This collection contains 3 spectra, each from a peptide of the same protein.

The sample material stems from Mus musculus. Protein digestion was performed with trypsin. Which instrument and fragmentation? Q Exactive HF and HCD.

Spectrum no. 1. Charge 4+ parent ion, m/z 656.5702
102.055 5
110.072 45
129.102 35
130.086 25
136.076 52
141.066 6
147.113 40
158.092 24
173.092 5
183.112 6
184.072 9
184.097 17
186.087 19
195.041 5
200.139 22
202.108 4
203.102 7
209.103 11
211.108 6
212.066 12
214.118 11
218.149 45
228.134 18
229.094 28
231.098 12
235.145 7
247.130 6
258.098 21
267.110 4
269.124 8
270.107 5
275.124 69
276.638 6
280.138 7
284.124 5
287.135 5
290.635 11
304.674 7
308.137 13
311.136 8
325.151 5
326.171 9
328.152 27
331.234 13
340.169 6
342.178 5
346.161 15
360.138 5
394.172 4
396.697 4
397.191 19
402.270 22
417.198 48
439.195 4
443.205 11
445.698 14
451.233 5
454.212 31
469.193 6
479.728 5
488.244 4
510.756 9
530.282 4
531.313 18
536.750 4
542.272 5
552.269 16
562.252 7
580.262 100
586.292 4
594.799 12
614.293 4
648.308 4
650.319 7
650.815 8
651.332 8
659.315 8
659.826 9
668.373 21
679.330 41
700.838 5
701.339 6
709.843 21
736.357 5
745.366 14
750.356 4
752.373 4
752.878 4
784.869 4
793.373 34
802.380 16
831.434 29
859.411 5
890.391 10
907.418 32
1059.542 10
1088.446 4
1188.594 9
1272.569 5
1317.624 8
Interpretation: HHAAYVNNLNATEEK(succ)YHEALAK - 99%
Assigned peaks: 580.262 b5, 275.124 b2, 136.076 imm(Y), 417.198 b4, 110.072 imm(H), 218.149 y2, 679.330 b6, 147.113 y1, 129.102 y1-H2O, 793.373 b7, 907.418 b8, 454.212 b8^2, 831.434 y7, 229.094 int(NN), 328.152 b3-H2O, 130.086 y1-NH3, 158.092 int(NA-CO), 402.270 y4, 200.139 y2-H2O, 709.843 y11^2, 668.373 y6, 397.191 b7^2, 186.087 int(NA), 531.313 y5, 228.134 int(NL), 802.380 y13^2, 552.269 a5, 346.161 b3, 445.698 b8-NH3^2, 745.366 y12^2, 331.234 y3, 594.799 y9^2, 231.098 int(TE), 209.103 b4^2, 214.118 int(VN), 443.205 int(HAAY), 290.635 b5^2, 1059.542 y8, 890.391 b8-NH3, 1188.594 y9, 510.756 b9^2, 1317.624 y10, 650.815 y10-H2O^2 iso1, 651.332 a6, 659.315 y10^2, 269.124 int(NAT-H2O), 562.252 b5-H2O, 280.138 int(HAA), 650.319 y10-H2O^2, 203.102 int(TE-CO), 247.130 a2, 701.339 y11-H2O^2 iso1, 340.169 b6^2, 342.178 int(NNL), 287.135 int(NAT), 102.055 imm(E), 173.092 int(AT), 700.838 y11-H2O^2, 736.357 y18^3, 360.138 int(TEE), 530.282 y8^2, 267.110 int(HE)

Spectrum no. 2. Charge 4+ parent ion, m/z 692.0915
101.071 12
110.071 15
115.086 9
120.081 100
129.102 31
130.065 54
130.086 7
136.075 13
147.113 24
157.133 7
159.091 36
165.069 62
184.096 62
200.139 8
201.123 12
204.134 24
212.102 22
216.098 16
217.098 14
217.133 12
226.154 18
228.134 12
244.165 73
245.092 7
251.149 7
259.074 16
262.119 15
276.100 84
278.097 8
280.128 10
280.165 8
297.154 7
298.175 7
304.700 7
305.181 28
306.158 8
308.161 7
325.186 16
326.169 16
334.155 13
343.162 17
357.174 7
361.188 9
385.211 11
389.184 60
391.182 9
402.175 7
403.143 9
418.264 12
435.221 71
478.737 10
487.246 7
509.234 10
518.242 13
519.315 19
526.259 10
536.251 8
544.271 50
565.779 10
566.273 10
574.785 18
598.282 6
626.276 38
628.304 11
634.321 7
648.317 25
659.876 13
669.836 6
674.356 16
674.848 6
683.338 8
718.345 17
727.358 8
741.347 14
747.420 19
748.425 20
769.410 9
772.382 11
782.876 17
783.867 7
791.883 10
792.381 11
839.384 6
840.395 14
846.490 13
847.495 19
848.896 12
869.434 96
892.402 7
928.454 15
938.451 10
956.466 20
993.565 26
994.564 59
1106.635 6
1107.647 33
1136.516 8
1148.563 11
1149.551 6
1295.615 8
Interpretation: FNGGGHINHTIFWTNLSPK(succ)GGGEPK - 99%
Assigned peaks: 120.081 imm(F), 869.434 y8, 244.165 y2, 435.221 y8^2, 544.271 y6, 626.276 int(PK(succ)GGGE), 159.091 imm(W), 129.102 y1-H2O, 648.317 b12^2, 147.113 y1, 956.466 y9, 226.154 y2-H2O, 574.785 b11^2, 782.876 b14-H2O^2, 343.162 int(K(succ)GG), 110.071 imm(H), 262.119 b2, 840.395 b15-NH3^2, 741.347 b13^2, 518.242 b10^2, 848.896 b15^2, 772.382 y7, 1148.563 b11, 792.381 b14^2 iso1, 478.737 y9^2, 566.273 b15^3, 565.779 b11-H2O^2, 791.883 b14^2, 938.451 y9-H2O, 526.259 y6-H2O, 509.234 b10-H2O^2, 727.358 y13-NH3^2, 280.165 int(LSP-H2O), 1295.615 b12, 298.175 int(LSP), 634.321 y12-NH3^2, 245.092 b2-NH3, 402.175 int(WTN), 487.246 y5, 130.086 y1-NH3

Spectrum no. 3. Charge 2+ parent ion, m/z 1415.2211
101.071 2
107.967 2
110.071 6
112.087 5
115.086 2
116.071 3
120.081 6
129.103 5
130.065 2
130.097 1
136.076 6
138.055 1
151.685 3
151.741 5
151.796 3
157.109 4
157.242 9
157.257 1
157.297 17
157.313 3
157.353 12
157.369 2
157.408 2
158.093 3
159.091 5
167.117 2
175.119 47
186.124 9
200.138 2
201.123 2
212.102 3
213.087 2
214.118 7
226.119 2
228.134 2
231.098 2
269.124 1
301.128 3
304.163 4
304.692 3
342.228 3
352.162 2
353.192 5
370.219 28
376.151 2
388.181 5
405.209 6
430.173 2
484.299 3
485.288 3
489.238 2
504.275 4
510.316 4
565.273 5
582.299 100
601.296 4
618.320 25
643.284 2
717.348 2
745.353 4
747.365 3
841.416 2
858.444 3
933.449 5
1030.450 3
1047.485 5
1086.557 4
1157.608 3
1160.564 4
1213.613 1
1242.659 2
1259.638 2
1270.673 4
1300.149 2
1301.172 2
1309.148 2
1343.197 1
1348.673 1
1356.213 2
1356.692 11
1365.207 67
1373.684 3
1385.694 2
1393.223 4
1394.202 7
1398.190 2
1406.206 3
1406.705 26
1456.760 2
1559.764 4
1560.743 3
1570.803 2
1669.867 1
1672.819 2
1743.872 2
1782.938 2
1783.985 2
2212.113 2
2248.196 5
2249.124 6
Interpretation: NVRPDYLK(succ)AIWNVINWENVTER - 99%
Assigned peaks: 582.299 b5, 175.119 y1, 370.219 b3, 1406.705 precursor-NH3^2, 618.320 y5, 186.124 a2, 214.118 b2, 405.209 y3, 136.076 imm(Y), 159.091 imm(W), 933.449 y7, 565.273 b5-NH3, 388.181 y3-NH3, 353.192 b3-NH3, 1047.485 y8, 112.087 imm(R-NH3), 157.109 y1-H2O, 601.296 y5-NH3, 1559.764 y12, 504.275 y4, 745.353 b6, 1270.673 b10, 1086.557 b8, 304.163 y2, 1160.564 y9, 747.365 y6, 158.093 y1-NH3, 1157.608 b9, 1030.450 y8-NH3, 1406.206 precursor-H2O^2, 1373.684 y11, 342.228 a3, 858.444 b7, 301.128 int(WN), 1743.872 y14, 376.151 int(PDY), 201.123 int(VT), 1259.638 y10, 231.098 int(TE), 717.348 int(PDYLK(succ)), 228.134 int(IN), 213.087 int(PD), 1672.819 y13, 430.173 int(NWE), 841.416 b7-NH3, 1782.938 b14, 1570.803 b12, 1456.760 b11, 200.138 int(IN-CO), 1300.149 y20-NH3^2, 2212.113 b17, 1669.867 b13

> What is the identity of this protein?
Superoxide dismutase [Mn], mitochondrial (Sod2, P09671).

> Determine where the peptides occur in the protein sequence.
HHAAYVNNLNATEEKYHEALAK (54-75), FNGGGHINHTIFWTNLSPKGGGEPK (90-114), NVRPDYLKAIWNVINWENVTER (195-216).

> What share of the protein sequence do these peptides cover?
The protein has 222 residues and they cover 69 of them (31%).